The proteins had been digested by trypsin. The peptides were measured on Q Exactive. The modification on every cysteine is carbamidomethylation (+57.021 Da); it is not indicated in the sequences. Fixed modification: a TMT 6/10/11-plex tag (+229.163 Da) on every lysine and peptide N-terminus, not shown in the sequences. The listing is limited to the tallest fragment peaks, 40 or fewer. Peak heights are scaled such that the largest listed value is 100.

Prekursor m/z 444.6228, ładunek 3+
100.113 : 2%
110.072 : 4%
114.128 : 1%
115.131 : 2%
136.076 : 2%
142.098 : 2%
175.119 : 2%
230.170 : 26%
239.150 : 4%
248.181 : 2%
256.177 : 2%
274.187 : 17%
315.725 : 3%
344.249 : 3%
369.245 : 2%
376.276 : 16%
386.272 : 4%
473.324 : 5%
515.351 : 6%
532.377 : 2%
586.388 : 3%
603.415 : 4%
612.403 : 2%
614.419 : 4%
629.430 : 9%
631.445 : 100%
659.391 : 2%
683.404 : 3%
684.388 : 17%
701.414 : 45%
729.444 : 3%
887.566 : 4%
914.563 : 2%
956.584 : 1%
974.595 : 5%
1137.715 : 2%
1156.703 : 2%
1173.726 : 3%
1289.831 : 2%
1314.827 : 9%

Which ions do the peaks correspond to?
376.276: y1, 532.377: y2, 631.445: y3, 386.272: b1, 586.388: b3, 701.414: b4, 956.584: b6, 515.351: y2-NH3, 614.419: y3-NH3, 729.444: y4-NH3, 683.404: b4-H2O, 684.388: b4-NH3, 256.177: int VR, 230.170: whole tag

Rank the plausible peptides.
RLSDVRK, 99%

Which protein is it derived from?
S-adenosylmethionine synthase (metK, P50307), residues 160 to 166 (shared; other genes: 3).